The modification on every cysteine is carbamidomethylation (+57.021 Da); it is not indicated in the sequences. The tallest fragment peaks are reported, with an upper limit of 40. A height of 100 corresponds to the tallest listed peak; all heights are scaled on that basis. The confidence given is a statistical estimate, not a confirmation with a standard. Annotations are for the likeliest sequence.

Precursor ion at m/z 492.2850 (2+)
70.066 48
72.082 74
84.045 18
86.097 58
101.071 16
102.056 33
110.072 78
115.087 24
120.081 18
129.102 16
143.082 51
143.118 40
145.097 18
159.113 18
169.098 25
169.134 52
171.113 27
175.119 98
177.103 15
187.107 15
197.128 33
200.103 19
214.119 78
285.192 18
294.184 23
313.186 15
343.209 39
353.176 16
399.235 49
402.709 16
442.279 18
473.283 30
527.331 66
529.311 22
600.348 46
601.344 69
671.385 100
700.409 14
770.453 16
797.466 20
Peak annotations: 175.119 y1; 442.279 y4; 529.311 y5; 600.348 y6; 671.385 y7; 770.453 y8; 143.082 b2; 214.119 b3; 313.186 b4; 115.087 a2; 285.192 a4; 143.118 internal AV-CO; 171.113 internal AV; 70.066 imm P; 72.082 imm V; 86.097 imm L/I
Proposed peptide: AAAVAASPGLR
Estimated confidence: 99%
Modifications: none
Molecular formula: C42H74N14O13
Precursor mass error: -0.5 ppm
Intensity explained: 51%
Bonds covered: 7 of 10
Organism: Frankia alni
Precursor neutral mass: 982.555 Da
Order taken from the database: P8-L10

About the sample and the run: The origin of the sample is Frankia alni ACN14a. Protein cleavage by trypsin. Run on Q Exactive.